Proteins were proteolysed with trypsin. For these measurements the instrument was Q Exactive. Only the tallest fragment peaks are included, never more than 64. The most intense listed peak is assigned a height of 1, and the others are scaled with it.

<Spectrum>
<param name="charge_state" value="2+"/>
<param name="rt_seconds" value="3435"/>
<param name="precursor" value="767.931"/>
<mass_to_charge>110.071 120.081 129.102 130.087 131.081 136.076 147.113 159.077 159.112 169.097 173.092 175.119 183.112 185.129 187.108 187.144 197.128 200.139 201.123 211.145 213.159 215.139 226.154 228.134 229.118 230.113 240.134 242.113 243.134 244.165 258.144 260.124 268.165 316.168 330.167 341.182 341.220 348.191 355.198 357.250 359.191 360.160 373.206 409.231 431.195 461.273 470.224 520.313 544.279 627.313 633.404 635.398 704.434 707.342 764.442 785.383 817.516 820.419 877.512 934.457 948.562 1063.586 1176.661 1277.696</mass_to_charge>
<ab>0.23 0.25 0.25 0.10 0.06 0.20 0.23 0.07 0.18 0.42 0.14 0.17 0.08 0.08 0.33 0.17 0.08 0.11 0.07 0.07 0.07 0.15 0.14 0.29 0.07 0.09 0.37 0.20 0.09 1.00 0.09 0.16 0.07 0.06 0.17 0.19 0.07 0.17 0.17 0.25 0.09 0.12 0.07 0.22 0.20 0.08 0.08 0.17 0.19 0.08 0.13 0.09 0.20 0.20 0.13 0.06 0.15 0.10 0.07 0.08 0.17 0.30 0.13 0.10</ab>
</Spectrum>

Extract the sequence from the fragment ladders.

Precursor m/z = 767.931, charge = 2+, neutral mass = 1533.847 Da.

y ladder, read from the C-terminal end, beginning with water plus a proton (19.018):
y1 147.113: +128.095 = K
y2 244.165: +97.052 = P
y3 357.250: +113.085 = L/I
y4 520.313: +163.063 = Y
y5 633.404: +113.091 = L/I
y6 704.434: +71.030 = A
y7 817.516: +113.082 = L/I
y8 948.562: +131.046 = M
y9 1063.586: +115.024 = D
y10 1176.661: +113.075 = L/I
Remaining mass between the last y ion and MH+: 358.19 = a gap that this step does not resolve

b ions in order from the N-terminus, measured from a proton (1.007):
b2 187.108: +186.101 = possibly S + V
b3 258.144: +71.036 = A
b4 359.191: +101.047 = T

Reading, N- to C-terminus: [gap 186.101]ATLDMLALYLPK (unresolved stretches are given as masses). L stands for leucine or isoleucine, which have the same mass.

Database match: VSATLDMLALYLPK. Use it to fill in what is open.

186.101: VS, 186.100 by calculation
Whole peptide: calculated 1533.848 Da, measured 1533.847.

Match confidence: almost certain
What each peak is: y_1 at 147.11 | y_2 at 244.17 | y_3 at 357.25 | y_4 at 520.31 | y_5 at 633.40 | y_6 at 704.43 | y_7 at 817.52 | y_8 at 948.56 | y_9 at 1063.59 | y_10 at 1176.66 | b_2 at 187.11 | b_3 at 258.14 | b_4 at 359.19 | y_1-H2O at 129.10 | y_1-NH3 at 130.09 | y_2-H2O at 226.15 | b_2-H2O at 169.10 | b_3-H2O at 240.13 | b_4-H2O at 341.18 | a_2 at 159.11 | int(SA-CO) at 131.08 | int(SA) at 159.08 | int(AT) at 173.09 | int(LA) at 185.13 | int(TL-CO) at 187.14 | int(TL-H2O) at 197.13 | int(LD-CO) at 201.12 | int(LP) at 211.15 | int(TL) at 215.14 | int(LD) at 229.12 | int(SAT-H2O) at 242.11 | int(SAT) at 260.12 | int(MLA) at 316.17 | int(TLD) at 330.17 | int(ALY) at 348.19 | int(LDM) at 360.16 | int(SATL) at 373.21 | int(DMLA) at 431.20 | int(LALY) at 461.27 | Imm-Y at 136.08